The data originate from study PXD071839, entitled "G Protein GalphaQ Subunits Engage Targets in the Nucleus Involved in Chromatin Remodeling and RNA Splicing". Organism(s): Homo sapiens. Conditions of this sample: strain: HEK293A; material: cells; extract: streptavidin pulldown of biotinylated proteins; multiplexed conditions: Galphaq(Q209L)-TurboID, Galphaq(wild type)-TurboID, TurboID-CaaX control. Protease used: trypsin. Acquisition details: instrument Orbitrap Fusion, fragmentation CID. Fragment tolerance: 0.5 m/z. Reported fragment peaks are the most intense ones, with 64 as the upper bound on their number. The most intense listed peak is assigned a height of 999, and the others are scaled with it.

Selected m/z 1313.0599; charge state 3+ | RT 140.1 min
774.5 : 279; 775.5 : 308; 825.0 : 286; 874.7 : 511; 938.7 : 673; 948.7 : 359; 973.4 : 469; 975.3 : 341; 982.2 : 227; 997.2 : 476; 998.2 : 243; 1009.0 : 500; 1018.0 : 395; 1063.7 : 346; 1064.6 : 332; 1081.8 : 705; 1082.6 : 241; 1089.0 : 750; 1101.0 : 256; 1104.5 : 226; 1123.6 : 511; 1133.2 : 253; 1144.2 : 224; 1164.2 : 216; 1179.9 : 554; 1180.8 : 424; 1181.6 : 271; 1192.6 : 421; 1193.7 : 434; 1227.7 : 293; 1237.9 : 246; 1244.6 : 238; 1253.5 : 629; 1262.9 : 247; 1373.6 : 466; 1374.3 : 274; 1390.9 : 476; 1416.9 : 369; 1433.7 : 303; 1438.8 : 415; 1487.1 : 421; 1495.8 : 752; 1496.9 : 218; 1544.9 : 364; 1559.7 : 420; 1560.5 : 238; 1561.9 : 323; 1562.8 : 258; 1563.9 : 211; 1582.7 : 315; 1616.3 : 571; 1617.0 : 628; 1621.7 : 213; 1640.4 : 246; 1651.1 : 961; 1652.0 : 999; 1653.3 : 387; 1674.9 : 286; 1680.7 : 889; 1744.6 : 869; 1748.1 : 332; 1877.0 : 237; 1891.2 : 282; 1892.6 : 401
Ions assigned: 948.7 = y5 | 1063.7 = y6 +D | 1192.6 = y7 +E | 1433.7 = y9 +QL | 1561.9 = y10 +Q | 1674.9 = y11 +I | 1244.6 = y19(2+) | 1582.7 = y22(2+) +K[+304.2071]NE | 774.5 = b4 | 825.0 = b9(2+) | 1748.1 = b10 +V | 874.7 = b10(2+) | 938.7 = b11(2+) +Q | 982.2 = b12(2+) +S | 1018.0 = b13(2+) +A | 1081.8 = b14(2+) +Q | 1373.6 = b19(2+) | 1559.7 = b22(2+) +EDQ | 1616.3 = b23(2+) +L | 1562.8 = y10 iso1
Best hit: [+304.2071]-LLQDK[+304.2071]NEQAVQSAQTIQQLEDQLQQK[+304.2071]
Assignment confidence: firm
PTMs: a TMTpro tag on the N-terminus, a TMTpro tag on K5 and a TMTpro tag on K26
Theoretical neutral mass: 3936.1738 Da
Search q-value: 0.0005
Organism: Homo sapiens
Residues whose order the peaks leave open: L1-D4, K5-E7, Q8-A9, Q18-L19, Q24-K26